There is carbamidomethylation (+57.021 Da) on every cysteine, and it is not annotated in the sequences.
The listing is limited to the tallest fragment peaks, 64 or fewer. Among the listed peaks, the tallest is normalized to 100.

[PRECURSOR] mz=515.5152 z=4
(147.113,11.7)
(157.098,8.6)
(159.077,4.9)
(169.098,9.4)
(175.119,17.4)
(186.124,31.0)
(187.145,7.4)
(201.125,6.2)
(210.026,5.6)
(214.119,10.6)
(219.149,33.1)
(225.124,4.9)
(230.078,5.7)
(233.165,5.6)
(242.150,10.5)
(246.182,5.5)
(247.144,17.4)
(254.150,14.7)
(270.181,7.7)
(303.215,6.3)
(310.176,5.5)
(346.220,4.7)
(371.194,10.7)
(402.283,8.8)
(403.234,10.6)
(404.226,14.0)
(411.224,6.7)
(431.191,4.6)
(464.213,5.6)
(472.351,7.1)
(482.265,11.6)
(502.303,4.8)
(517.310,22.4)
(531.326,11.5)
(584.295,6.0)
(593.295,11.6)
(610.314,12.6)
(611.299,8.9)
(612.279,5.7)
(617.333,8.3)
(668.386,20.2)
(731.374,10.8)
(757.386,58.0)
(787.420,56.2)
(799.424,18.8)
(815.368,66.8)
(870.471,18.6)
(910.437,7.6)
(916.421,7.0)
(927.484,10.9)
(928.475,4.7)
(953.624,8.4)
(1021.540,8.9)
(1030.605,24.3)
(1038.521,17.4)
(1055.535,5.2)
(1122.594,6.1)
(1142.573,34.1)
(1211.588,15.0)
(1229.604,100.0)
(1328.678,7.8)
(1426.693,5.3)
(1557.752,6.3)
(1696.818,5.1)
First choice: FVVGVDNVSSQQMHEVRK (0.99)
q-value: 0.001 | From protein: Large ribosomal subunit protein uL10 (RPP0, P05317) | Organism: Saccharomyces cerevisiae | Termini: one end was not made by the enzyme | Stretches of unproven order: F1-V2, V3-G4
Identified fragments: y1 = 147.113, y2 = 303.215, y3 = 402.283, y4 = 531.326, y5 = 668.386, y6 = 799.424, y7 = 927.484, y8 = 1055.535, y9 = 1142.573, y10 = 1229.604, y11 = 1328.678, y13 = 1557.752, b2 = 247.144, b4 = 403.234, b5 = 502.303, b6 = 617.333, b7 = 731.374, y8-NH3 = 1038.521, y10-H2O = 1211.588, y15-NH3 = 1696.818, a2 = 219.149, int. VGVD = 371.194, int. SSQQ = 431.191

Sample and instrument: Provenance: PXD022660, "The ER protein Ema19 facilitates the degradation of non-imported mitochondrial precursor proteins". Organisms in this study: Chlamydomonas reinhardtii and Saccharomyces cerevisiae. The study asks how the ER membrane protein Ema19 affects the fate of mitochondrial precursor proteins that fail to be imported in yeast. The peptides result from digestion with trypsin. Mass spectrometer used: Q Exactive HF. The peak lists were processed by MaxQuant, which moves fragments of known charge to their 1+ m/z.